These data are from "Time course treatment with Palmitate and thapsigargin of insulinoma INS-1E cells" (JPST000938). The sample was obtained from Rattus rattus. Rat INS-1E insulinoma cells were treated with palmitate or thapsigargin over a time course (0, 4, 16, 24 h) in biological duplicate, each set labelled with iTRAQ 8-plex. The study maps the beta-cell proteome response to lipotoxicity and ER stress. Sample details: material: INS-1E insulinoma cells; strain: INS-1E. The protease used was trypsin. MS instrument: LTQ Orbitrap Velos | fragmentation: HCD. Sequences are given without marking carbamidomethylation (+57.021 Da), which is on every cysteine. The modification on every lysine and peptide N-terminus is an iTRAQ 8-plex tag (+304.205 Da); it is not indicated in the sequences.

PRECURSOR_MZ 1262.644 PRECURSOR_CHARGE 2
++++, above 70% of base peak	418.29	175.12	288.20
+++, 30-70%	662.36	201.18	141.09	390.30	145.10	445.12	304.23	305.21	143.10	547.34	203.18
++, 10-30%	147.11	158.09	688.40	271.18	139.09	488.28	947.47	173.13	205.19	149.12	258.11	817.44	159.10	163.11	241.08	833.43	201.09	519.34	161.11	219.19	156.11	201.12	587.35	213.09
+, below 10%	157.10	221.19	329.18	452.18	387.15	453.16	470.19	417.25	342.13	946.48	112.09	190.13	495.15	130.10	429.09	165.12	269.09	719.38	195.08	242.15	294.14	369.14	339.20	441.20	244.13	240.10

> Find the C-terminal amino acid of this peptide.
Arginine, symbol R.

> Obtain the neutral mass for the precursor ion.
2523.273 Da, calculated as (m/z − 1.00728) × 2.

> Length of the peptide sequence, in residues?
20 amino acid residues.

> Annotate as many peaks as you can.
175.12 y1+ +R, 288.20 y2+ +L, 417.25 y3+ +E, 488.28 y4+ +A, 587.35 y5+ +V, 688.40 y6+ +T, 817.44 y7+ +E, 946.48 y8+ +E, 418.29 b1+ +I, 547.34 b2+ +E, 662.36 b3+ +D, 719.38 b4+ +G, 833.43 b5+ +N, 947.47 b6+ +N, 158.09 y1-NH3+, 271.18 y2-NH3+, 390.30 a1+, 519.34 a2+, 157.10 internal GV, 173.13 internal SI-CO, 201.09 internal AE, 201.12 internal SI, 240.10 internal QE-H2O, 242.15 internal IQ, 244.13 internal GVS, 258.11 internal QE, 329.18 internal SIQ, 369.14 internal QEE-H2O, 387.15 internal QEE, 112.09 Imm-R-NH3, 305.21 whole tag

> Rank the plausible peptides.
{"IEDGNNFGVSIQEETVAELR": "99%"}

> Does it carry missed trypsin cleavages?
Zero.

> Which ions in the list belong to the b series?
b1, b2, b3, b4, b5 and b6.